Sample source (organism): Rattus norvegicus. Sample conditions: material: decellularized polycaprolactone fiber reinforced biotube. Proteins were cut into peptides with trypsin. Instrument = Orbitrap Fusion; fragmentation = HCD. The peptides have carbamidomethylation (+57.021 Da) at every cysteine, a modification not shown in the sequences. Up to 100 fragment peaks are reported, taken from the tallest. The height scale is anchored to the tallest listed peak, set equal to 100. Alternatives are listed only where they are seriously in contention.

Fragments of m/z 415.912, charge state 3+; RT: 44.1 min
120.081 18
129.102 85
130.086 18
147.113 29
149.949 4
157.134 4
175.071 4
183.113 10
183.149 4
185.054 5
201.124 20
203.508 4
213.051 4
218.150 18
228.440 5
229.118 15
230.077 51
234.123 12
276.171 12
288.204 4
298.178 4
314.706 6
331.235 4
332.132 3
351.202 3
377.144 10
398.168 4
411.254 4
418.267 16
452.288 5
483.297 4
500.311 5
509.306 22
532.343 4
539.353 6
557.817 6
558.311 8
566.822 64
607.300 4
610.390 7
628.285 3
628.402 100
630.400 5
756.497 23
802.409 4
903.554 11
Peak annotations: F immonium (120.081); y1-18 (129.102); y1-17 (130.086); y1 (147.113); a2 (201.124); y2 (218.150); b2 (229.118); int(DN) (230.077); int(FK) (276.171); int(PLS) (298.178); y6^2+ (314.706); y3 (331.235); int(DNF) (377.144); y4 (418.267); y8^2+ (452.288); y9^2+ (509.306); y10-18^2+ (557.817); y10-17^2+ (558.311); y10^2+ (566.822); y6-18 (610.390); y6 (628.402); y7 (756.497)
Matches:
  IDNFKPLSLAK (high)
Elemental formula: C58H96N14O16 | Explained intensity: 82% | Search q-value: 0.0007 | Organism: Rattus norvegicus